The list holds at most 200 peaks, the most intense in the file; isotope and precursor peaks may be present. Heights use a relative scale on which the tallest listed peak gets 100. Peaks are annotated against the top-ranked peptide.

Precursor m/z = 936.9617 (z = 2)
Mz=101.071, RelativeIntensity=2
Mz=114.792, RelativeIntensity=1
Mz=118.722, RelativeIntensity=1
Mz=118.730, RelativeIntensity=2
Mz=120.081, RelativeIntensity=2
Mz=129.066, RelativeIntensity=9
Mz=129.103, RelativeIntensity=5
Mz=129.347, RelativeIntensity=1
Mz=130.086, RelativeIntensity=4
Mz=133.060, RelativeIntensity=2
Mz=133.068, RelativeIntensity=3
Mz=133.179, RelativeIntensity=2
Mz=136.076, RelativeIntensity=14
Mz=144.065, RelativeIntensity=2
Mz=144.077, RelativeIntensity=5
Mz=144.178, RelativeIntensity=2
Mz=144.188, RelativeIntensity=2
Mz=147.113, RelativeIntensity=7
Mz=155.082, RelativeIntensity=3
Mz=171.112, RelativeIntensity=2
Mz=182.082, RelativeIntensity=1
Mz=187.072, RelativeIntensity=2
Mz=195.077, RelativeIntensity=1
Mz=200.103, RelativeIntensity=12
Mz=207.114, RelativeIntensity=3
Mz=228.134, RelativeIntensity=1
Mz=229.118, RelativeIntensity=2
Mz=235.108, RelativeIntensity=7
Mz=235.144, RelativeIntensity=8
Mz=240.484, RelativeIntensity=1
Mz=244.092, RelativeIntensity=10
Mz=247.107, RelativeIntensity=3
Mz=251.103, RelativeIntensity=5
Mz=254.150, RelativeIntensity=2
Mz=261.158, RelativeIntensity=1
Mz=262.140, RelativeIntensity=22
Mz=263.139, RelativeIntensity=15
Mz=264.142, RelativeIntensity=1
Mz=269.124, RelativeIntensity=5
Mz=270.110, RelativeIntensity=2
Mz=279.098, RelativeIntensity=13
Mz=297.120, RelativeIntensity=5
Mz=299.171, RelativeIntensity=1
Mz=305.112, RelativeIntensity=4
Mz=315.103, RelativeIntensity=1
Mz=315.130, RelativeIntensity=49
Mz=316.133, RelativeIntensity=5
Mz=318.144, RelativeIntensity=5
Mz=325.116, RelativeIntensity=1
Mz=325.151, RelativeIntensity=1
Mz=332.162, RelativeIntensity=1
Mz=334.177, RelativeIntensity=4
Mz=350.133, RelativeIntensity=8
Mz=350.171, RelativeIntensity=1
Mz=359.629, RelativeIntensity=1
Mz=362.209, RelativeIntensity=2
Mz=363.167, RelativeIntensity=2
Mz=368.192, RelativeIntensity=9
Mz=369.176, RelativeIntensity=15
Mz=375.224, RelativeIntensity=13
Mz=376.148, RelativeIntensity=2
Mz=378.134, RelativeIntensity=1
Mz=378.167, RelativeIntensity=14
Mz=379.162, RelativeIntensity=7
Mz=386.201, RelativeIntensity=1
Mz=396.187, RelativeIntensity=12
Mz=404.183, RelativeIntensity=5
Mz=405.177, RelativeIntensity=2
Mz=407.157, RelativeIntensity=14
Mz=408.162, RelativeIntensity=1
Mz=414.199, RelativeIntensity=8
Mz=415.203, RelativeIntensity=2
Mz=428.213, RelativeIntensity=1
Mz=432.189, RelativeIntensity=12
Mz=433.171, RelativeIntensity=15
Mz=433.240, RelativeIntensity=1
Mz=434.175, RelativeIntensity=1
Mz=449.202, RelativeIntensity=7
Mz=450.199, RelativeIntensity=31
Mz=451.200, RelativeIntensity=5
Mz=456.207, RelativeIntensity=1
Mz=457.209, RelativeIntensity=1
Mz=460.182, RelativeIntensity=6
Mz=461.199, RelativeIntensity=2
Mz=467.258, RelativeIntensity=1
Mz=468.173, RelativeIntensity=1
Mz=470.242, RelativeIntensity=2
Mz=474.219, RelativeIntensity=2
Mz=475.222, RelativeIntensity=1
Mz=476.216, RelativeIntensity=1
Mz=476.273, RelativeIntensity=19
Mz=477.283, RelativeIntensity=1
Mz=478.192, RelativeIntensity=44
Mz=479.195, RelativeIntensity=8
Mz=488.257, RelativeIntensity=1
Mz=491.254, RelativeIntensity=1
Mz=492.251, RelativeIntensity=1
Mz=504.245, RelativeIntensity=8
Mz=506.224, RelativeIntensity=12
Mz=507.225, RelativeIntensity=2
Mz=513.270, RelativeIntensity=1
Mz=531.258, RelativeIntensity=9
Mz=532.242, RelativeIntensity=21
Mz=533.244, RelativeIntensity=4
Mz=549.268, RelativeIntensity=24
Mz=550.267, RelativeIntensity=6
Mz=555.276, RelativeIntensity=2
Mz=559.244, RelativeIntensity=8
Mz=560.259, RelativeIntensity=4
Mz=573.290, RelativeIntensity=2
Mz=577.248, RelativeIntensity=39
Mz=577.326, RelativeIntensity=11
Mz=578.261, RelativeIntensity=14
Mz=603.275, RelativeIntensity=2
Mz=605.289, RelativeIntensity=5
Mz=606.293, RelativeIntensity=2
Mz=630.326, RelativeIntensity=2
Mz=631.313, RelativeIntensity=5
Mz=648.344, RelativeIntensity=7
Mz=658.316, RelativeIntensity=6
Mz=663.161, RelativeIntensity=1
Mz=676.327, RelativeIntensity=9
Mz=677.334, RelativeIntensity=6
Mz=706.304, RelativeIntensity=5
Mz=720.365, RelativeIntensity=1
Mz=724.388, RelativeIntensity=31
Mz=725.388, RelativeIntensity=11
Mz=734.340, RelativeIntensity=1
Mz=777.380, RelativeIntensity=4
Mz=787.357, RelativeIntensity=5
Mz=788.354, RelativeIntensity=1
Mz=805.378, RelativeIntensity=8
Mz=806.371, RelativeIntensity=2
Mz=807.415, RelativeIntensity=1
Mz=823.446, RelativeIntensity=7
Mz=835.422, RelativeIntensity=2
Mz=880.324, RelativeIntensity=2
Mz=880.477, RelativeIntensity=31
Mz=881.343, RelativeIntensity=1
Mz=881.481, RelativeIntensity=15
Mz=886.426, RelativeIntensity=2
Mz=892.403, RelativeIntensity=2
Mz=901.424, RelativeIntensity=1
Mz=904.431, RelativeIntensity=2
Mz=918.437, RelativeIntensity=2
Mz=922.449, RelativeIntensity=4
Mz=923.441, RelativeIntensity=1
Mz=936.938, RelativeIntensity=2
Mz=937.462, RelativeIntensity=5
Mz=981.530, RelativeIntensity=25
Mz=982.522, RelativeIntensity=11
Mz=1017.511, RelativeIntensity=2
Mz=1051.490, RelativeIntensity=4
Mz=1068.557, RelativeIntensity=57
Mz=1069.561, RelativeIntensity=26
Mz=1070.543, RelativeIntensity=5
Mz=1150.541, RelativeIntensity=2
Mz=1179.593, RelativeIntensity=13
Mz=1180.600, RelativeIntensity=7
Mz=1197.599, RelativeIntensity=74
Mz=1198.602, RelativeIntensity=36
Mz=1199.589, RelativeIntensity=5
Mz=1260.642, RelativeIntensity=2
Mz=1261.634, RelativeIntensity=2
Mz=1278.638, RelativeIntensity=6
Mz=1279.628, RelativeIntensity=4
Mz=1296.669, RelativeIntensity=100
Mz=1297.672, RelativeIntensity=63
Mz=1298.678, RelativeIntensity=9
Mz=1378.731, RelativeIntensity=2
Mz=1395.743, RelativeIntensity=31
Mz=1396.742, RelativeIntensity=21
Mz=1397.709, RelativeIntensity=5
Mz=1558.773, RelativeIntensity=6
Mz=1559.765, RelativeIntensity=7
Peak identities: y1 +K = 147.113, y2 +D = 262.140, y3 +I = 375.224, y4 +T = 476.273, y6 +FT = 724.388, y8 +GV = 880.477, y9 +T = 981.530, y10 +S = 1068.557, y11 +E = 1197.599, y12 +V = 1296.669, y13 +V = 1395.743, b2 +AG = 129.066, b3 +A = 200.103, b4 +D = 315.130, b5 +Y = 478.192, b7 +VV = 676.327, b8 +E = 805.378, b9 +S = 892.403, y1-H2O = 129.103, y1-NH3 = 130.086, y11-H2O = 1179.593, b4-H2O = 297.120, b5-H2O = 460.182, b6-H2O = 559.244, b7-H2O = 658.316, b8-H2O = 787.357, a2 = 101.071, a5 = 450.199, a8 = 777.380, internal-AD = 187.072, internal-VE = 229.118, internal-YV-CO = 235.144, internal-GAD = 244.092, internal-DY-CO = 251.103, internal-YV = 263.139, internal-DY = 279.098, internal-FTT-H2O = 332.162, internal-ADY = 350.133, internal-FTT = 350.171, internal-YVV = 362.209, internal-DYV = 378.167, internal-GADY = 407.157, internal-ADYV = 449.202, immonium F = 120.081, immonium Y = 136.076, internal-YV M+1 = 264.142, b4 M+1 = 316.133, internal-GADY M+1 = 408.162, a5 M+1 = 451.200, b5 M+1 = 479.195, b7 M+1 = 677.334, y6 M+1 = 725.388, b8-H2O M+1 = 788.354, y8 M+1 = 881.481, y10 M+1 = 1069.561, y11-H2O M+1 = 1180.600, y11 M+1 = 1198.602, y12 M+1 = 1297.672, y12 M+2 = 1298.678, y13 M+1 = 1396.742
Interpretation: AGADYVVESTGVFTTIDK 99%
Modified residues: none
Molecular formula: C83H129N19O30
Calculated monoisotopic mass: 1871.9153 Da
Error: -3.4 ppm
Matched intensity: 67%
Bonds covered: 14 of 17
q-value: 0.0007
Neutral mass: 1871.909 Da

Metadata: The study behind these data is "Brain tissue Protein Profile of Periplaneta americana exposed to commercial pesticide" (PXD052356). Taxonomy: Periplaneta americana. Sample conditions: material: brain tissue; treatment: commercial pesticide (Laxman Rekha). The sample was digested using trypsin. Instrument = Q Exactive; fragmentation = HCD.